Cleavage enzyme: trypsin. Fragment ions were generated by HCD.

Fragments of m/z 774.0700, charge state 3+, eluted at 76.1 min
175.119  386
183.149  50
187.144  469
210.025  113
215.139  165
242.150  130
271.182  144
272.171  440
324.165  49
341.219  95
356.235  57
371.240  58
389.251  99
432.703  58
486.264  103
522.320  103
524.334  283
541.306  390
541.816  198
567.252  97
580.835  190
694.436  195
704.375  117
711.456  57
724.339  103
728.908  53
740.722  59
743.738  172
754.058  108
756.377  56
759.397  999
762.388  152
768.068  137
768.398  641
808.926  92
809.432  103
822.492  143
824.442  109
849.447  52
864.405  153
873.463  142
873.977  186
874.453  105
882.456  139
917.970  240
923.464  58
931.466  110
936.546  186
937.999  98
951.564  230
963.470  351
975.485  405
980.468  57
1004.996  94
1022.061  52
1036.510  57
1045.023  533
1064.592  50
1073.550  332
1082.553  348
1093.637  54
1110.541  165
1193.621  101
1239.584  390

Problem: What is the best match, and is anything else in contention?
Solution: TIRDAFC[+57.0215]VFEQNQGLPLRR
Match confidence: confident

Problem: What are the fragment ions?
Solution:
y1+ 175.119
y4++ 271.182
y6+ 711.456
y6++ 356.235
y9++ 541.306
y12++ 728.908
y13++ 808.926
y14++ 882.456
y15++ 917.970
y16++ 975.485
b2+ 215.139
b3+ 371.240
b4+ 486.264
b6+ 704.375
b7+ 864.405
b7++ 432.703
b8+ 963.470
b9+ 1110.541
b10+ 1239.584
b18++ 1073.550
y4-NH3+ 524.334
y6-NH3+ 694.436
y7-NH3+ 822.492
y8-NH3+ 936.546
y9-NH3+ 1064.592
y10-NH3+ 1193.621
y17-NH3++ 1045.023
a2+ 187.144
prec-H2O+++ 768.068
prec-NH3+++ 768.398
y13++ isotope 809.432

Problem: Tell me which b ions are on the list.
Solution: b2, b3, b4, b6, b7, b8, b9, b10 and b18.

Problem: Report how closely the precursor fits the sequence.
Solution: m/z calculated: 774.0708. Resulting error: -1.1 ppm.

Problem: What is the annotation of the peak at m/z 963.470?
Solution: The peak at m/z 963.470 is the ion b8+, which here means the first 8 residues (TIRDAFCV), charge 1+.